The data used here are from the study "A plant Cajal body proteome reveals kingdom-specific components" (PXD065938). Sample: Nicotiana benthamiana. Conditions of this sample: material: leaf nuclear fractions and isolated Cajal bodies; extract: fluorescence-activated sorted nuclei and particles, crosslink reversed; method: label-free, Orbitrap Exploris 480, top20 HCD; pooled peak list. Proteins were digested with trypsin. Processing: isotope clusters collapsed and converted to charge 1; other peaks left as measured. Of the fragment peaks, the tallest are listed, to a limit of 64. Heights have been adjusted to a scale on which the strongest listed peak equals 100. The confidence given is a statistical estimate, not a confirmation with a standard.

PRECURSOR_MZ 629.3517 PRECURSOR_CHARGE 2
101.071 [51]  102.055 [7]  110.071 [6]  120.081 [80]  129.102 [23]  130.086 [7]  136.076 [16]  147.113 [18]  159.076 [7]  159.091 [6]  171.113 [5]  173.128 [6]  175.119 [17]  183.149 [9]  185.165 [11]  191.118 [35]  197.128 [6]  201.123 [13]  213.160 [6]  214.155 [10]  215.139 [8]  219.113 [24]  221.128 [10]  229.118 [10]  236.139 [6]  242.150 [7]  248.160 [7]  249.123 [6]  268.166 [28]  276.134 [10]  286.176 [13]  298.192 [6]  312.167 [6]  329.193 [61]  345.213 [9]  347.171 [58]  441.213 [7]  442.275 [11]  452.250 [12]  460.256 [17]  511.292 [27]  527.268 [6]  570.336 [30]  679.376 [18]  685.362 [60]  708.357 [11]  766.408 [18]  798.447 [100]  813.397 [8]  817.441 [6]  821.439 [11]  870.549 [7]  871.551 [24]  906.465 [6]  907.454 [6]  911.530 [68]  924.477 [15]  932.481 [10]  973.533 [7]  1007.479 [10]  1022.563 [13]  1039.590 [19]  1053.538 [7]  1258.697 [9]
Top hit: AFQILDQIPGR - secure
Modifications: none
Elemental formula: C57H92N16O16
Matched intensity: 66%
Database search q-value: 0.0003
Assigned peaks: {"y1": 175.119, "y3": 329.193, "y4": 442.275, "y5": 570.336, "y6": 685.362, "y7": 798.447, "y8": 911.530, "y9": 1039.590, "b2": 219.113, "b3": 347.171, "b4": 460.256, "y3-NH3": 312.167, "y9-NH3": 1022.563, "y9-H2O²⁺": 511.292, "a2": 191.118, "int LD-CO": 201.123, "int QI-CO": 214.155, "int LD": 229.118, "int QI": 242.150, "int IPG": 268.166, "int FQ": 276.134, "imm Q": 101.071, "imm F": 120.081}